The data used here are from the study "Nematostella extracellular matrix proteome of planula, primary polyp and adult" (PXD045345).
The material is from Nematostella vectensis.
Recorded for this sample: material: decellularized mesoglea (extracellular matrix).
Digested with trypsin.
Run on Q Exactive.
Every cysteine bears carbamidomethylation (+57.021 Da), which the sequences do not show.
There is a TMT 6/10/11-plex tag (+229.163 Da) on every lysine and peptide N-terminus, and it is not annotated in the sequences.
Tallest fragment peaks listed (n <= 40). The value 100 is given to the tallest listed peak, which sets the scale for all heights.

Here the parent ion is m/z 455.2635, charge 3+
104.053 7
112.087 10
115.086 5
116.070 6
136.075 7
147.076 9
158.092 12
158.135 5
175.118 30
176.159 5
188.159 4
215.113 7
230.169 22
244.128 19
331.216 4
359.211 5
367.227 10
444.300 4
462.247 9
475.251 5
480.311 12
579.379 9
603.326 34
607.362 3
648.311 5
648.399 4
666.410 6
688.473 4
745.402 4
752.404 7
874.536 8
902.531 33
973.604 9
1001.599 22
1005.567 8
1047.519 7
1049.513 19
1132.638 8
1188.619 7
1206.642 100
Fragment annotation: imm(M) = 104.053; imm(R-NH3) = 112.087; y_1-NH3 = 158.092; y_1 = 175.118; y_2-NH3 = 215.113; whole tag = 230.169; a_1 = 331.216; b_1 = 359.211; y_4 = 462.247; y_6 = 648.311; a_2 = 688.473; a_4 = 874.536; b_4 = 902.531; a_5 = 973.604; b_5 = 1001.599; y_7 = 1005.567; b_6 = 1132.638
Candidate: EKGEVMGR
How sure: 99%
Elemental formula: C52[13C]8H104N14[15N]2O17S
Precursor error: -0.6 ppm
Explained intensity: 41%
Bond coverage: 6 of 7
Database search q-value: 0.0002
Organism: Nematostella vectensis